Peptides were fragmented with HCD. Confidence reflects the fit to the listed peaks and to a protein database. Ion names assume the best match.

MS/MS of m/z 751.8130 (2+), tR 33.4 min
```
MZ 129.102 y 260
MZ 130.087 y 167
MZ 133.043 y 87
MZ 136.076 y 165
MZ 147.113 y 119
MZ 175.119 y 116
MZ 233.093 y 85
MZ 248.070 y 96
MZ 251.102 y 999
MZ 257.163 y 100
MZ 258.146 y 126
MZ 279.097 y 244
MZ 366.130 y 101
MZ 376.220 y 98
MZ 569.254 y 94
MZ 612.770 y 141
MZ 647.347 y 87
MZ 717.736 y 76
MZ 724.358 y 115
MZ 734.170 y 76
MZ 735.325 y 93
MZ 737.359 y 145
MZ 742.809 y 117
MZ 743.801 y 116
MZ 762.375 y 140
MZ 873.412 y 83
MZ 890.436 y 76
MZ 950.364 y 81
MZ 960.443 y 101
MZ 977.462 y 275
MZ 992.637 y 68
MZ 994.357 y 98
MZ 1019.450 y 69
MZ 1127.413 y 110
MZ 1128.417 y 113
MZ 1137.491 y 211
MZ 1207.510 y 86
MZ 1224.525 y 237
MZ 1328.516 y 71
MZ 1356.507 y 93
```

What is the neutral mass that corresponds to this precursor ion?
The neutral mass is 1501.611 Da, from (m/z − 1.00728) × 2.

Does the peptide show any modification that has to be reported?
Yes, the peptide carries carbamidomethylation on C4.

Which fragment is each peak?
a2+: 251.102
y8+: 977.462
y1-H2O+: 129.102
b2+: 279.097
y10+: 1224.525
y9+: 1137.491
y1-NH3+: 130.087
imm. Y: 136.076
y10++: 612.770
y6+: 762.375
y2-NH3+: 258.146
y1+: 147.113
precursor-H2O++: 742.809
b9+ iso1: 1128.417
b9+: 1127.413
y8-NH3+: 960.443
b3+: 366.130
y2-H2O+: 257.163
b8-H2O+: 994.357
y3+: 376.220
internal SC(cam): 248.070
y9++: 569.254
b11+: 1356.507
imm. C(cam): 133.043
y5+: 647.347
y10-NH3+: 1207.510
y7-NH3+: 873.412
y7+: 890.436
a11+: 1328.516

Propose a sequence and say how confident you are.
1. DYSC(cam)SQDRDTQK (0.99)